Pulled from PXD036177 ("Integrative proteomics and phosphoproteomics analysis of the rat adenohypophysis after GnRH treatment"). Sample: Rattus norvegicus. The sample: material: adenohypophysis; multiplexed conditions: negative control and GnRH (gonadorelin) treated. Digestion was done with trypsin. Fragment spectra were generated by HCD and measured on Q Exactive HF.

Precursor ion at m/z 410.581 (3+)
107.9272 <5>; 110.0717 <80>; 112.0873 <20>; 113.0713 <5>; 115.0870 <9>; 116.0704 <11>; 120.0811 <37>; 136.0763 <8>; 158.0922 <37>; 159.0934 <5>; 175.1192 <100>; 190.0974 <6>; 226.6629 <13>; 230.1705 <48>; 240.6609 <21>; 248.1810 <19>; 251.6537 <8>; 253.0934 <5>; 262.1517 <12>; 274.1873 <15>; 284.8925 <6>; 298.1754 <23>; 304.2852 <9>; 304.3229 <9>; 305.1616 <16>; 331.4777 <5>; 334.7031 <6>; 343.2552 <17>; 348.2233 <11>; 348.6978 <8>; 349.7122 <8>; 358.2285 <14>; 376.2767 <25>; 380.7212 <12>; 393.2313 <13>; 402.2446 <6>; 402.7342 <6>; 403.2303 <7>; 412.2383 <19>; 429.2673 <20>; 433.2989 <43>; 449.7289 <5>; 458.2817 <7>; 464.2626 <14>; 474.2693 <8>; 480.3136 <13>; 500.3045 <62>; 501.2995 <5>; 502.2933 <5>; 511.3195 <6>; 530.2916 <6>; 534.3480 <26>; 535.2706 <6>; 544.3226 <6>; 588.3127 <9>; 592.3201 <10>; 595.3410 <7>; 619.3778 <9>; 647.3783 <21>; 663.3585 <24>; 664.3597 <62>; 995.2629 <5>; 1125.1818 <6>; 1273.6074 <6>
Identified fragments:
- y1 +K(tmt), 376.2767
- y2 +G, 433.2989
- y3 +T, 534.3480
- b1 +(tmt)-I, 343.2552
- b2 +H, 480.3136
- b2++, 240.6609
- b3 +D, 595.3410
- b3++, 298.1754
- b4++ +T, 348.6978
- H immonium, 110.0717
- intact tag, 230.1705
ID: (tmt)-IHDTTGK(tmt)
ID confidence: 0.99
Modifications: a TMT 6/10/11-plex tag on the N-terminus and a TMT 6/10/11-plex tag on K7 | Chemical formula: C48[13C]8H94N12[15N]2O16 | Calculated monoisotopic mass: 1228.7181 Da | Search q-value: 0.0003 | Observed mass: 1228.721 Da